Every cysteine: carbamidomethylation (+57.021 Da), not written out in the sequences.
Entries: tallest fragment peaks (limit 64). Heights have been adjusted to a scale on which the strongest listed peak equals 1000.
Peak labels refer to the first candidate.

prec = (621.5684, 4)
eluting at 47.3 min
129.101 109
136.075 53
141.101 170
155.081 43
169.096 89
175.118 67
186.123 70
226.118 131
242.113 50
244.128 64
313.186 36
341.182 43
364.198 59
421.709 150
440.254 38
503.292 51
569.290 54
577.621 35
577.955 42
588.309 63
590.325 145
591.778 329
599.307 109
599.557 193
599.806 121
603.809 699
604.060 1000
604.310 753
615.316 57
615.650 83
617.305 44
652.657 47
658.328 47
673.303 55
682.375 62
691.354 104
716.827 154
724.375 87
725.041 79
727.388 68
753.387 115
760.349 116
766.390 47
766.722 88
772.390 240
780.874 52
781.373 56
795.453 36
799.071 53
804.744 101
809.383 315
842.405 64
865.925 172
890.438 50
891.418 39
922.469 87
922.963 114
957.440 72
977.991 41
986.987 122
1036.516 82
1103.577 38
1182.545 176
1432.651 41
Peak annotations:
| m/z | ion |
|---|---|
| 175.118 | y1 +R |
| 503.292 | y4 +NLT |
| 590.325 | y5 +S |
| 727.388 | y6 +H |
| 364.198 | y6²⁺ |
| 842.405 | y7 +D |
| 421.709 | y7²⁺ |
| 957.440 | y8 +D |
| 1182.545 | y10 +PQ |
| 591.778 | y10²⁺ |
| 673.303 | y11²⁺ +Y |
| 1432.651 | y12 +S |
| 716.827 | y12²⁺ |
| 780.874 | y13²⁺ +K |
| 809.383 | y14²⁺ +G |
| 865.925 | y15²⁺ +L |
| 577.621 | y15³⁺ |
| 922.469 | y16²⁺ +L |
| 615.316 | y16³⁺ |
| 986.987 | y17²⁺ +E |
| 658.328 | y17³⁺ |
| 1036.516 | y18²⁺ +V |
| 691.354 | y18³⁺ |
| 724.375 | y19³⁺ +V |
| 753.387 | y20³⁺ +S |
| 772.390 | y21³⁺ +G |
| 804.744 | y22³⁺ +P |
| 603.809 | y22⁴⁺ |
| 169.096 | b2 +AP |
| 226.118 | b3 +G |
| 186.123 | y3-H2O²⁺ |
| 977.991 | y17-H2O²⁺ |
| 141.101 | a2 |
| 617.305 | prec-NH3⁴⁺ |
| 155.081 | int. PG |
| 242.113 | int. PGS |
| 244.128 | int. GSV |
| 341.182 | int. PGSV |
| 569.290 | int. PGSVVE |
| 136.075 | imm. Y |
| 577.955 | y15³⁺ isotope |
| 604.060 | y22⁴⁺ isotope |
| 604.310 | y22⁴⁺ 2nd isotope |
| 615.650 | y16³⁺ isotope |
| 781.373 | y13²⁺ isotope |
| 922.963 | y16²⁺ isotope |
Best candidate: APGSVVELLGKSYPQDDHSNLTR - very high, 99%
Calculated mass: 2482.2452 Da; Precursor error: -0.3 ppm; Intensity explained: 83%; Cleavages seen: 19 of 22; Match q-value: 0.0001; Taxon: Homo sapiens; Neutral mass: 2482.244 Da; Stretches of unproven order: P14-Q15, N20-T22

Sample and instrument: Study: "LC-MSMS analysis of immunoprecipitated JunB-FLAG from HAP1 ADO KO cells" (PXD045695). The biological material was derived from Homo sapiens. Sample conditions: strain: HAP1; material: cells; genotype: ADO knockout, transfected with JUNB-FLAG plasmid; health: chronic myelogenous leukemia derived cell line; treatment: non-targeting control siRNA; dose: 25 nM siRNA; medium: IMDM; extract: JUNB-FLAG immunoprecipitation (Flag-Trap), Arg-C digest. Recorded with HCD fragmentation (instrument: Orbitrap Eclipse).